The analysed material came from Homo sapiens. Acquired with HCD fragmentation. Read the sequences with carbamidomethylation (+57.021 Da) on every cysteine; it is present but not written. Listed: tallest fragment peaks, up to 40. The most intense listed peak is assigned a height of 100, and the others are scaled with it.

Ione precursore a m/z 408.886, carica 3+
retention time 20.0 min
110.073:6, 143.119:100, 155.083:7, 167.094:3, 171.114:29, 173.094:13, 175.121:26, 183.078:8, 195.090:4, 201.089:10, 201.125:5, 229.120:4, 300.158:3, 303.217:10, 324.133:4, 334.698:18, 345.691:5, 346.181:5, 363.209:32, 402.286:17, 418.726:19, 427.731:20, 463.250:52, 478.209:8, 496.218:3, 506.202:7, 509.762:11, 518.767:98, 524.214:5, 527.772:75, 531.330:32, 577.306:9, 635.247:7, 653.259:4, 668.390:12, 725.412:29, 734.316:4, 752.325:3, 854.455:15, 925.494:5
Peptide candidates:
1) AVEAEGHEVKR [99%]
Molecular formula: C51H85N17O18 | Monoisotopic mass: 1223.6258 Da | Explained intensity: 91% | Species: Homo sapiens | Measured neutral mass: 1223.636 Da
Assigned peaks:
110.07 imm(H)
143.12 a2
167.09 int. GH-CO
171.11 b2
173.09 int. EA-CO
175.12 y1
183.08 int. EA-H2O
195.09 int. GH
201.09 int. EA
201.13 int. VE-CO
229.12 int. VE
300.16 b3
303.22 y2
324.13 int. EGH
334.70 y5²⁺
363.21 y6²⁺
402.29 y3
418.73 y7-H2O²⁺
427.73 y7²⁺
463.25 y8²⁺
518.77 y9-H2O²⁺
527.77 y9²⁺
531.33 y4
577.31 y10²⁺
668.39 y5
725.41 y6
854.46 y7
925.49 y8